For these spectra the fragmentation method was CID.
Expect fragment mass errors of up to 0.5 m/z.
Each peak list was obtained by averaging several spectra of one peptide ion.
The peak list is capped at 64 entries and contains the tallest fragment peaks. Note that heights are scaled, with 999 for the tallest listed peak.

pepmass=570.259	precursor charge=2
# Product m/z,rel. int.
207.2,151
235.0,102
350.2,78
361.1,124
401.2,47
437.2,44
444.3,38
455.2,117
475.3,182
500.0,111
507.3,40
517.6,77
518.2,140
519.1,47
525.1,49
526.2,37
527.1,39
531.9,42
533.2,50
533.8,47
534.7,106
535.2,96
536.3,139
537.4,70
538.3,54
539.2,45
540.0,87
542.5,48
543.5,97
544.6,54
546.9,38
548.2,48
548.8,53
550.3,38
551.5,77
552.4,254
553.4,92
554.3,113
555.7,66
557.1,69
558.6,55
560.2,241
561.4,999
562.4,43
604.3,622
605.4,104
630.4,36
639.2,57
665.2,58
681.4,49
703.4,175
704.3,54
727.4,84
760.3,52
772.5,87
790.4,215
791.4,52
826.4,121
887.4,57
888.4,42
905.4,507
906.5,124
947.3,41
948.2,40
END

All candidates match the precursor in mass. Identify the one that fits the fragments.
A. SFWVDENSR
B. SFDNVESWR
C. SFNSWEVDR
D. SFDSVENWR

The peptide is SFDSVENWR (D). Matched fragment ions of the b and y series: 3 for A, 6 for B, 6 for C and 12 for D.

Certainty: 99%
Identified fragments:
- prec-H2O++, 561.4
- y4+, 604.3
- y7+, 905.4
- y6+, 790.4
- y3+, 475.3
- y5+, 703.4
- a2+, 207.2
- b5-H2O+, 518.2
- b5+, 536.3
- y2+, 361.1
- y7+ iso1, 906.5
- y4+ iso1, 605.4
- b2+, 235.0
- b3+, 350.2
- b6+, 665.2
- y7-H2O+, 887.4
- y5+ iso1, 704.3
- y6+ iso1, 791.4
- b5-H2O+ iso1, 519.1
- b4+, 437.2